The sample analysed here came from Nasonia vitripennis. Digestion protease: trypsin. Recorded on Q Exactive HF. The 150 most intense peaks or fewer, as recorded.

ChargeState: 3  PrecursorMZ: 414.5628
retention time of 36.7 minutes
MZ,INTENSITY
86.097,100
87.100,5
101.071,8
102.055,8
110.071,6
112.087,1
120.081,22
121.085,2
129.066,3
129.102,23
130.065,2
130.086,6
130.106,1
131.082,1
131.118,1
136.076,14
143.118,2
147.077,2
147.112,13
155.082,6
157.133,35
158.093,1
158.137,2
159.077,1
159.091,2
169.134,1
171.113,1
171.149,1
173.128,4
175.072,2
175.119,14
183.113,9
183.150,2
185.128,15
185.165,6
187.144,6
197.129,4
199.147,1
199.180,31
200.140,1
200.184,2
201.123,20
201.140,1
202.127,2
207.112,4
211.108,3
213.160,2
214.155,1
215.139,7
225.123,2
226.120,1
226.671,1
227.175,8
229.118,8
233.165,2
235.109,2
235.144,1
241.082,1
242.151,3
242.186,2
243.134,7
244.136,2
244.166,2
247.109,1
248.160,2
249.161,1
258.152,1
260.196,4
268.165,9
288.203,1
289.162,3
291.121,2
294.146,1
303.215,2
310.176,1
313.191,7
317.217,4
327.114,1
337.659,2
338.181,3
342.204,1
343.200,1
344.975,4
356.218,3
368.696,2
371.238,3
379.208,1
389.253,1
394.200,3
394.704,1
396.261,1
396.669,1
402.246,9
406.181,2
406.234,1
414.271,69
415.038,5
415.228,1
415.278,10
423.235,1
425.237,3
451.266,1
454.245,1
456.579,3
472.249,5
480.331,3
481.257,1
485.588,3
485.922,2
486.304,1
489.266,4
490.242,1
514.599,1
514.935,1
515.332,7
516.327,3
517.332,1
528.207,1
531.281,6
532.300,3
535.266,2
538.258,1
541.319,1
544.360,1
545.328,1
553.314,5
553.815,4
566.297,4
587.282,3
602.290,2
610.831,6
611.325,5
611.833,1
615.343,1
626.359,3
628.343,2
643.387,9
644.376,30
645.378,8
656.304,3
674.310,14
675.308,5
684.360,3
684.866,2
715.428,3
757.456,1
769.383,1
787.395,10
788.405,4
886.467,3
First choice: LIEVLSDSHTK (confidence 99%)
Matched intensity: 33%; Backbone bonds with an ion: 8 of 10; From protein: DAD domain-containing protein (A0A7M7M662); Taxon: Nasonia vitripennis; Residues whose order the peaks leave open: S8-H9
Annotated peaks:
* 147.112 = y1
* 248.160 = y2
* 472.249 = y4
* 587.282 = y5
* 294.146 = y5++
* 674.310 = y6
* 337.659 = y6++
* 787.395 = y7
* 394.200 = y7++
* 886.467 = y8
* 227.175 = b2
* 356.218 = b3
* 129.102 = y1-H2O
* 130.086 = y1-NH3
* 454.245 = y4-H2O
* 656.304 = y6-H2O
* 769.383 = y7-H2O
* 199.180 = a2
* 342.204 = internal-IEV
* 86.097 = imm(L/I)
* 102.055 = imm(E)
* 110.071 = imm(H)
* 87.100 = imm(L/I) iso1
* 130.106 = y1-H2O iso1
* 200.184 = a2 iso1
* 394.704 = y7++ iso1
* 675.308 = y6 iso1
* 788.405 = y7 iso1